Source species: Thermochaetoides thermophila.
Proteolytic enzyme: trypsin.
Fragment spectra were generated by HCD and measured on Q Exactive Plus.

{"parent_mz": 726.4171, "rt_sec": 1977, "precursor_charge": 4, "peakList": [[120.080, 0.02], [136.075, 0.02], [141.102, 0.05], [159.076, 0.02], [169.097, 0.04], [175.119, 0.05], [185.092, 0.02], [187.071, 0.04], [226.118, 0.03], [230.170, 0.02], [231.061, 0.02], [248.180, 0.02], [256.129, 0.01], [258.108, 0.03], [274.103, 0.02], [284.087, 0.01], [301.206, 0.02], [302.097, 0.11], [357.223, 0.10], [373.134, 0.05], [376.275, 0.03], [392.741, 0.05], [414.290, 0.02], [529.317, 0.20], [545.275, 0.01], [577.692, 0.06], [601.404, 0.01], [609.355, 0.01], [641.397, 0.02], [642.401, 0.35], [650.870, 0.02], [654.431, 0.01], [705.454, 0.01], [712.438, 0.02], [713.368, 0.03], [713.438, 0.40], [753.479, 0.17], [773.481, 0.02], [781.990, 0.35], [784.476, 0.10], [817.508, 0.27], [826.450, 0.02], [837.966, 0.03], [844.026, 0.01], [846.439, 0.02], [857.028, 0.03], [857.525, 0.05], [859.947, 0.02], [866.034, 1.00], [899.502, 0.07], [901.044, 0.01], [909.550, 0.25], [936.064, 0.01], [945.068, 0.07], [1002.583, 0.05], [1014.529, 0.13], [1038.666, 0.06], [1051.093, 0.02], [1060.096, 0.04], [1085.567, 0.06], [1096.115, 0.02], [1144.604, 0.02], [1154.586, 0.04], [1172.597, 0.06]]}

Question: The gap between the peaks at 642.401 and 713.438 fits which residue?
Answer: Difference 71.037, in line with alanine (A) (residue mass 71.037).

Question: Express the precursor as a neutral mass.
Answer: 2901.639 Da, found by subtracting 1.00728 from the m/z and multiplying the difference by 4.

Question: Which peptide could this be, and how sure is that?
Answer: [TMT6plex]-ALDIAADDASPAGPTIRPQVISLLLR (firm, 99%)

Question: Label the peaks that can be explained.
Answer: 866.03 is y16^2+, 713.44 is b5, 642.40 is b4, 781.99 is y14^2+, 817.51 is y15^2+, 909.55 is y17^2+, 529.32 is b3, 753.48 is y13^2+, 1014.53 is b8, 302.10 is int ADD, 784.48 is b6, 945.07 is y18^2+, 899.50 is b7, 1172.60 is b10, 577.69 is y16^3+, 1038.67 is y9, 1085.57 is b9, 857.53 is y16-NH3^2+, 175.12 is y1, 373.13 is int AADD, 141.10 is int PA-CO, 1002.58 is y19^2+, 169.10 is int PA, 1060.10 is y20^2+, 1154.59 is b10-H2O, 187.07 is int AD, 226.12 is int PQ, 258.11 is int AAD, 857.03 is y16-H2O^2+, 231.06 is int DD, 230.17 is tag ion, 414.29 is b2, 274.10 is int DAS, 159.08 is int AS, 773.48 is y14-NH3^2+, 1144.60 is a10, 301.21 is b1, 185.09 is int SP, 1051.09 is y20-H2O^2+, 256.13 is int ASP, 936.06 is y18-H2O^2+, 601.40 is y5, 654.43 is y11^2+, 901.04 is y17-NH3^2+